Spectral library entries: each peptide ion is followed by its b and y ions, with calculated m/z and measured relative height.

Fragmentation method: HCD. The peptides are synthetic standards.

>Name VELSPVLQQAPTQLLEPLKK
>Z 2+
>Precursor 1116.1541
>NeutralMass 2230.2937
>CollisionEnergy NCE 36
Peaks
485.345 <100> y4
229.118 <71> b2
1166.714 <62> y10
1237.751 <30> y11
275.208 <23> y2
342.202 <21> b3
614.387 <17> y5
727.471 <17> y6
526.287 <16> b5
1365.810 <15> y12
429.234 <15> b4
625.356 <12> b6
1606.953 <12> y14
147.113 <9> y1
1493.869 <9> y13
1803.074 <8> y16
840.555 <6> y7
388.292 <6> y3
1069.662 <5> y9
738.440 <5> b7
902.041 <3> y16^2+
968.614 <3> y8
END

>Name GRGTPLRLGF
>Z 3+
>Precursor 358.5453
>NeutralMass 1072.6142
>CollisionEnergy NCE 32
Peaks
605.377 <100> y5
492.293 <93> y4
372.199 <84> b4
369.722 <63> b7^2+
166.086 <44> y1
702.430 <39> y6
235.130 <25> b5^2+
454.775 <23> b9^2+
214.130 <22> b2
223.108 <17> y2
271.151 <15> b3
582.336 <12> b6
351.719 <10> y6^2+
336.192 <5> y3
END

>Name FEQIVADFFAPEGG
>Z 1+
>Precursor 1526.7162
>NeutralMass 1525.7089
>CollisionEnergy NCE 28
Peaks
359.156 <100> y4
1168.567 <98> b10
950.462 <80> b8
1097.530 <79> b9
617.329 <47> b5
405.177 <46> b3
803.393 <45> b7
518.261 <40> b4
688.366 <33> b6
430.193 <30> y5
724.330 <9> y7
277.118 <9> b2
910.394 <8> y9
1009.463 <7> y10
577.262 <4> y6
1394.663 <4> b12
839.357 <3> y8
1265.620 <3> b11
1122.547 <3> y11
END

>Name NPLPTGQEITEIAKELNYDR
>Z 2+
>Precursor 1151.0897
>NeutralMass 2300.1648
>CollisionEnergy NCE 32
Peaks
325.187 <100> b3
212.103 <54> b2
1008.511 <40> y8
1351.685 <39> y11
175.119 <39> y1
680.336 <35> y5
809.379 <27> y6
937.474 <27> y7
1121.595 <26> y9
989.000 <26> y17^2+
1464.769 <22> y12
1593.812 <17> y13
1250.638 <13> y10
567.252 <9> y4
889.950 <8> y15^2+
453.209 <8> y3
1721.870 <6> y14
END

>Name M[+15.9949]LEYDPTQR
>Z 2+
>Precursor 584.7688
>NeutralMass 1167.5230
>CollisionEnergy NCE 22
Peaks
261.127 <100> b2
501.278 <96> y4
779.368 <85> y6
390.169 <82> b3
908.411 <81> y7
616.305 <48> y5
668.260 <28> b5
1021.495 <7> y8
175.119 <6> y1
251.143 <3> y4^2+
303.178 <3> y2
404.225 <2> y3
454.709 <2> y7^2+
994.419 <2> b8
511.251 <2> y8^2+
866.360 <1> b7
308.656 <1> y5^2+
765.312 <1> b6
END

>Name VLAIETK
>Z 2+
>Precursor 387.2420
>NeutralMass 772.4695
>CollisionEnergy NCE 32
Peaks
561.324 <100> y5
248.160 <68> y2
674.408 <37> y6
213.160 <27> b2
377.203 <25> y3
490.287 <21> y4
147.113 <19> y1
284.197 <4> b3
337.708 <1> y6^2+
END

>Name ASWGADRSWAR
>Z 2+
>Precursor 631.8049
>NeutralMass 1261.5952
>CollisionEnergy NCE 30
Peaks
338.188 <100> y5^2+
175.119 <59> y1
1088.491 <34> b10
552.770 <18> y9^2+
1017.454 <18> b9
675.369 <15> y5
519.267 <13> y4
544.749 <11> b10^2+
596.286 <11> y10^2+
744.342 <8> b7
588.241 <7> b6
159.076 <6> b2
459.731 <6> y8^2+
831.374 <5> b8
432.235 <5> y3
246.156 <4> y2
402.177 <2> b4
431.220 <2> y7^2+
395.701 <1> y6^2+
509.230 <1> b9^2+
END

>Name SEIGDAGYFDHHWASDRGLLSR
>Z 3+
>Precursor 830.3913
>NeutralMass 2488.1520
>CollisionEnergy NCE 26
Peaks
1080.504 <100> y19^2+
958.961 <74> y16^2+
217.082 <61> b2
717.871 <49> y12^2+
848.919 <32> y14^2+
994.480 <32> y17^2+
1137.046 <30> y20^2+
1051.993 <23> y18^2+
649.342 <22> y11^2+
775.385 <21> y13^2+
330.166 <10> b3
452.254 <10> y8^2+
580.812 <9> y10^2+
175.119 <9> y1
545.341 <9> y5
1297.676 <9> y11
701.442 <9> y6
793.336 <7> b8
END

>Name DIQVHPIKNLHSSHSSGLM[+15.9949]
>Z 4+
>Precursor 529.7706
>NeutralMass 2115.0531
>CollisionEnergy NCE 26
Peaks
629.988 <100> y17^3+
166.053 <44> y1
762.385 <25> y14^2+
587.302 <23> y16^3+
229.118 <20> b2
613.315 <19> b17^3+
554.279 <15> y15^3+
651.010 <9> b18^3+
357.177 <7> b3
919.469 <7> b17^2+
830.915 <6> y15^2+
508.593 <4> y14^3+
565.297 <3> b15^3+
279.137 <3> y2
667.683 <3> y18^3+
479.706 <3> y9^2+
821.346 <2> y8
594.308 <2> b16^3+
593.304 <2> b5
336.159 <2> y3
END

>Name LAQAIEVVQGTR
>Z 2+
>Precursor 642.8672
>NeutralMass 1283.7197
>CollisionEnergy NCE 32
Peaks
788.426 <100> y7
901.510 <65> y8
972.547 <60> y9
313.187 <54> b3
384.224 <47> b4
560.315 <42> y5
659.383 <40> y6
185.128 <33> b2
175.119 <32> y1
461.247 <23> y4
333.188 <22> y3
1100.606 <14> y10
1171.643 <5> y11
497.308 <5> b5
276.167 <4> y2
END

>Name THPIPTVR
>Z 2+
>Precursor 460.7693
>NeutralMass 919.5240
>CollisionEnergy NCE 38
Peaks
682.425 <100> y6
239.114 <50> b2
472.288 <23> y4
175.119 <19> y1
585.372 <4> y5
274.187 <2> y2
336.167 <2> b3
410.245 <1> y7^2+
END

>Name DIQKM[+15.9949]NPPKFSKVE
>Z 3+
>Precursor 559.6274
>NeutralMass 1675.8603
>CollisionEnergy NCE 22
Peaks
466.266 <100> y8^2+
715.877 <77> b12^2+
148.060 <76> y1
765.411 <57> b13^2+
660.853 <54> y11^2+
724.882 <53> y12^2+
247.129 <42> y2
596.805 <39> y10^2+
229.118 <30> b2
746.350 <22> b6
357.177 <14> b3
609.324 <13> y5
523.287 <11> y9^2+
462.256 <8> y4
834.472 <8> y7
651.829 <7> b11^2+
373.679 <6> b6^2+
608.313 <4> b10^2+
931.525 <4> y8
737.419 <4> y6
417.740 <3> y7^2+
END

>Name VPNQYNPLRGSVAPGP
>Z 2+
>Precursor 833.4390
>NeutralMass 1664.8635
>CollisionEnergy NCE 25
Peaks
270.145 <100> y3
1396.733 <44> b13
698.870 <19> b13^2+
341.182 <19> y4
775.907 <14> b15^2+
783.905 <10> y15^2+
1325.696 <10> b12
950.542 <9> y10
173.092 <8> y2
1064.585 <6> y11
116.071 <6> y1
716.336 <5> b6
747.397 <5> b14^2+
1227.648 <5> y12
663.352 <4> b12^2+
439.230 <4> b4
602.293 <4> b5
613.817 <3> b11^2+
735.378 <3> y14^2+
1226.628 <2> b11
1082.574 <2> b9
1469.750 <2> y14
197.128 <2> b2
740.405 <2> y8
311.171 <1> b3
584.304 <1> y7
1355.707 <1> y13
614.328 <1> y12^2+
926.473 <1> b8
1550.807 <1> b15
1139.596 <1> b10
853.489 <1> y9
678.357 <1> y13^2+
END